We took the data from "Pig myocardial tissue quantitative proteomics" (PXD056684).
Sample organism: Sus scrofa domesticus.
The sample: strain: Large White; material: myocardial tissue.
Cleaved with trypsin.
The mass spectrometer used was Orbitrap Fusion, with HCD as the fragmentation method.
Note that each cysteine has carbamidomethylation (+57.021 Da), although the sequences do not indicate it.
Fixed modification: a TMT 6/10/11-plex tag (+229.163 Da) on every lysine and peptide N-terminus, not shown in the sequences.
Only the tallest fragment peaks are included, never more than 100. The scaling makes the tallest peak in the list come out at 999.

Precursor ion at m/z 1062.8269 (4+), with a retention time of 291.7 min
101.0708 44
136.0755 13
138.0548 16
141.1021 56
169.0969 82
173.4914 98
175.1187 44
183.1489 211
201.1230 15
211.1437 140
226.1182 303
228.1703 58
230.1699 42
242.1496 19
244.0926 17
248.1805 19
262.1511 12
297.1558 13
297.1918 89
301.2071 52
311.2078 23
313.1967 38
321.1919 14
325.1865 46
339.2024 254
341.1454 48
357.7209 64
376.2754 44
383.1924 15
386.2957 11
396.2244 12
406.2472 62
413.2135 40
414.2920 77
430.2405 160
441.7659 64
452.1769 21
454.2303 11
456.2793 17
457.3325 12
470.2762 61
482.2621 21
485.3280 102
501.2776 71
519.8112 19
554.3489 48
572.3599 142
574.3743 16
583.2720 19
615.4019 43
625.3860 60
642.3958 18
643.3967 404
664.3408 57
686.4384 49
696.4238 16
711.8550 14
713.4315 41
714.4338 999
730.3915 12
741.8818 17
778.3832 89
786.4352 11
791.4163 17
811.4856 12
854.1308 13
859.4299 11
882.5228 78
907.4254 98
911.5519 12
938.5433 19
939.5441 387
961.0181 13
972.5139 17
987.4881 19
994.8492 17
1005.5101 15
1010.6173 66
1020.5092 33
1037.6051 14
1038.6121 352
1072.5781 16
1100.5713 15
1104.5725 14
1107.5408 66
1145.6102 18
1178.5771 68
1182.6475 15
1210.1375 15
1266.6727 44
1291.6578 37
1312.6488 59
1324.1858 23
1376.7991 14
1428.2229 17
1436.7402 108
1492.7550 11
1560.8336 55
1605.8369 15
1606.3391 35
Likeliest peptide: ALASAAPAGVPLQPQDLEFTRLPN(+0.98)GLVIASLENYAPASR, fairly high, 90%
Mods: deamidation on N24
Formula: C188[13C]4H308N49[15N]O58
Backbone bonds with an ion: 27 of 38
Observed mass: 4247.278 Da
Stretches of unproven order: P11-Q13, P14-Q15, F19-N24, G25-V27, P36-A37
Annotated peaks: 714.4338 b6 | 643.3967 b5 | 939.5441 b9 | 1038.6121 b10 | 226.1182 internal QP | 339.2024 internal PLQ | 183.1489 internal PL-CO | 430.2405 y4 | 572.3599 b4 | 211.1437 internal PL | 1436.7402 y26++ | 485.3280 b3 | 907.4254 y8 | 778.3832 y7 | 169.0969 internal AP | 882.5228 b8 | 414.2920 b2 | 501.2776 y5 | 1178.5771 y11 | 1010.6173 a10 | 1107.5408 y10 | 625.3860 b5-H2O | 664.3408 y6 | 141.1021 internal AP-CO | 1560.8336 y15 | 301.2071 b1 | 686.4384 a6 | 341.1454 internal PQD | 554.3489 b4-H2O | 325.1865 internal PAGV | 1266.6727 y23++ | 175.1187 y1 | 101.0708 immonium Q | 615.4019 a5 | 230.1699 whole tag | 413.2135 y4-NH3 | 1291.6578 y12 | 1606.3391 y29++ iso1 | 1020.5092 y9 | 1324.1858 y24++ | 482.2621 internal PN(+0.98)GLV | 583.2720 internal PQDLE | 242.1496 internal LQ | 1145.6102 y21++ | 244.0926 internal QD | 1428.2229 y26-NH3++ | 696.4238 b6-H2O | 383.1924 internal LPN(+0.98)G | 1605.8369 y29++ | 1210.1375 y22++ | 201.1230 internal SL | 1376.7991 b13 | 136.0755 immonium Y | 297.1558 internal APAG | 262.1511 y2 | 811.4856 b7 | 457.3325 a3 | 911.5519 a9 | 454.2303 internal PQDL | 386.2957 a2